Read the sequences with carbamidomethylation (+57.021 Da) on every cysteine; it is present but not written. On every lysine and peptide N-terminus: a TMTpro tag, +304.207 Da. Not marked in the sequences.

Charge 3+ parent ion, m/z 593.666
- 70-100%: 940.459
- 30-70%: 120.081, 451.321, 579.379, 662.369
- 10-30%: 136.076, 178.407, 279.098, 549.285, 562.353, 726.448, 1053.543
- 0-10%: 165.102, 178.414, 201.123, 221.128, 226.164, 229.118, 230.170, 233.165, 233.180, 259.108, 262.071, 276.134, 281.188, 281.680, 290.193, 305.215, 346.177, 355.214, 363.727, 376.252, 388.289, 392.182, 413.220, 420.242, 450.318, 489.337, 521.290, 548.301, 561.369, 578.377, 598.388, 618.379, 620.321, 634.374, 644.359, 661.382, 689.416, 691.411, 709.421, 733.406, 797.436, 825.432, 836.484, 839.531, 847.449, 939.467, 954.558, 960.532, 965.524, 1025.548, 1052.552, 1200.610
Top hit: DQ[+0.9840]IYDIFQK
ID confidence: firm
Mods: deamidation on Q2; Theoretical neutral mass: 1777.9747 Da; Bonds covered: 8 of 8; Source protein: Eukaryotic initiation factor 4A-I (EIF4A1, P60842); Location: 194-202; Order not fixed by the main ion series: none
Fragment matches: 940.459 b(5), 451.321 y(1), 662.369 b(3), 120.081 imm F, 579.379 y(2), 726.448 y(3), 136.076 imm Y, 549.285 b(2), 562.353 y(2)-NH3, 279.098 internal YD, 1053.543 b(6), 420.242 b(1), 825.432 b(4), 281.680 y(2)-NH3^2, 276.134 internal FQ, 305.215 whole tag, 634.374 a(3), 561.369 y(2)-H2O, 201.123 internal DI-CO, 290.193 y(2)^2, 1025.548 a(6), 363.727 y(3)^2, 392.182 internal IYD, 355.214 y(3)-NH3^2, 839.531 y(4), 521.290 a(2), 644.359 b(3)-H2O, 1200.610 b(7), 954.558 y(5), 709.421 y(3)-NH3, 226.164 y(1)^2, 797.436 a(4), 229.118 internal DI

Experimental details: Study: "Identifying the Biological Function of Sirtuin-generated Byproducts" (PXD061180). The sample derives from Homo sapiens. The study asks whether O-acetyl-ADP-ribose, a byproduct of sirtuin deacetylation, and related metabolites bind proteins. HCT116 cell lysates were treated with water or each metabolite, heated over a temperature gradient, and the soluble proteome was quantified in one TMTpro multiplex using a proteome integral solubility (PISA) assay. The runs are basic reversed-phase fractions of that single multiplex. Sample conditions: strain: HCT116; material: cell lysate; extract: soluble fraction after 48-58 °C heat gradient; multiplexed treatments: water control, O-acetyl-ADP-ribose, ADP-ribose, nicotinamide, NAD, AMP (1 mM each). Cleavage enzyme: trypsin. Recorded with HCD fragmentation (instrument: Orbitrap Fusion Lumos).